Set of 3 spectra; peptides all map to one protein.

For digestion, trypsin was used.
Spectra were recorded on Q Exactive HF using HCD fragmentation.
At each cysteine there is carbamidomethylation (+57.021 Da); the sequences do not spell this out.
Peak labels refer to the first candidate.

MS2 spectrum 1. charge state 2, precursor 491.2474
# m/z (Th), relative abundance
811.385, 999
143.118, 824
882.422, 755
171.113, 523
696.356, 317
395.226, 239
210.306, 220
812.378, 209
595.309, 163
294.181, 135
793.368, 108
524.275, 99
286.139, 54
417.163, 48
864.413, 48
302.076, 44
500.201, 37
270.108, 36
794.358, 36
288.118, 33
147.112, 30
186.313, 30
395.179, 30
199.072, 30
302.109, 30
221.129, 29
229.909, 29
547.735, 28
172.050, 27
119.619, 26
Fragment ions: 143.118 = a2, 147.112 = y1, 171.113 = b2, 270.108 = internal ADT-H2O, 286.139 = b3, 288.118 = internal ADT, 294.181 = y2, 395.226 = y3, 417.163 = internal DTAE, 524.275 = y4, 595.309 = y5, 696.356 = y6, 793.368 = y7-H2O, 794.358 = y7-NH3, 811.385 = y7, 864.413 = y8-H2O, 882.422 = y8
Shortlist:
* VADTAETFK (99%)

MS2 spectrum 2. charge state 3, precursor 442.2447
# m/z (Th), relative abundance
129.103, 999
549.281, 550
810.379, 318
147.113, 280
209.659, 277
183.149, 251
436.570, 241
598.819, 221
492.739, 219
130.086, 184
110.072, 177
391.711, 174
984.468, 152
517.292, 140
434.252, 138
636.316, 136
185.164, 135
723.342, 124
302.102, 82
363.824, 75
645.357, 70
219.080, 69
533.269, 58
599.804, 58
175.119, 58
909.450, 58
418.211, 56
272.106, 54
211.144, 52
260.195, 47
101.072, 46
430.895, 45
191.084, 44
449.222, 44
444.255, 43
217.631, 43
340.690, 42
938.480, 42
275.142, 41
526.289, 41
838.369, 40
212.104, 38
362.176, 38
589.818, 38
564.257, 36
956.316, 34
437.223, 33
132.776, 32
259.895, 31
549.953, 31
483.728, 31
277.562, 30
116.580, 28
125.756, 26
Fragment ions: 101.072 = Imm-Q, 110.072 = Imm-H, 129.103 = y1-H2O, 130.086 = y1-NH3, 147.113 = y1, 211.144 = b2-NH3, 260.195 = y2, 340.690 = b6 2+, 391.711 = y6 2+, 436.570 = precursor-NH3 3+, 449.222 = y7 2+, 483.728 = y8-H2O 2+, 492.739 = y8 2+, 517.292 = y4, 526.289 = b5-NH3, 533.269 = b9 2+, 549.281 = y9 2+, 589.818 = b10 2+, 598.819 = y10 2+, 645.357 = y5, 984.468 = y8
Shortlist:
* KVLSDHQEQIK (99%)

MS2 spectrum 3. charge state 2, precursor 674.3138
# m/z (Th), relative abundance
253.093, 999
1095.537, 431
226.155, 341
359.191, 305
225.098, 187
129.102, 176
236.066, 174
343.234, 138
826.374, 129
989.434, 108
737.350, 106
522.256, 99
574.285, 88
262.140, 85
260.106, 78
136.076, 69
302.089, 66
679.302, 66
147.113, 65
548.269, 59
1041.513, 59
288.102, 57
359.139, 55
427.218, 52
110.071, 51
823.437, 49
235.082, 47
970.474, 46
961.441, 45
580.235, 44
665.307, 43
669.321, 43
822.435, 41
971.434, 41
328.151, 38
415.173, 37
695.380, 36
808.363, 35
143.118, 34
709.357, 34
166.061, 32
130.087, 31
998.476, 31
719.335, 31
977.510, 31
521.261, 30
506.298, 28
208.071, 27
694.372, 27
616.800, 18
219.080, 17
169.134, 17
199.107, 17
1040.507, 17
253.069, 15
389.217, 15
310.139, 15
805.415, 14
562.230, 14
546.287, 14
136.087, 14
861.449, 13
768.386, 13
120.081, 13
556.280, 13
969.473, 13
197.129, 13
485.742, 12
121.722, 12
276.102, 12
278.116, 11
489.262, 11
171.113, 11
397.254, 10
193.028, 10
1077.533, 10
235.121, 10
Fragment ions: 110.071 = Imm-H, 120.081 = Imm-F, 136.076 = Imm-Y, 171.113 = internal PT-CO, 199.107 = internal PT, 225.098 = a2, 226.155 = internal PK, 235.082 = b2-H2O, 253.093 = b2, 262.140 = y2, 310.139 = internal PTE-H2O, 328.151 = internal PTE, 359.191 = y3, 389.217 = internal YPK, 427.218 = internal PTEV, 522.256 = y4, 548.269 = y9 2+, 562.230 = b5-H2O, 574.285 = internal PTEVF, 580.235 = b5, 616.800 = y10 2+, 665.307 = precursor-H2O 2+, 669.321 = y5, 679.302 = b6, 737.350 = internal PTEVFY, 768.386 = y6, 808.363 = b7-H2O, 826.374 = b7, 961.441 = a8, 971.434 = b8-H2O, 989.434 = b8, 998.476 = y8, 1077.533 = y9-H2O, 1095.537 = y9
Shortlist:
* DHPTEVFYPKD (99%)

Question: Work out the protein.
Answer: YtxH domain-containing protein (BSQ49_08330, A0A3S6QQA0, Liquorilactobacillus hordei).

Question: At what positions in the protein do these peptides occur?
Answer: KVLSDHQEQIK (23-33), VADTAETFK (75-83), DHPTEVFYPKD (142-152).

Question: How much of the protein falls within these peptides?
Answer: 31 of the 152 residues, or 20%.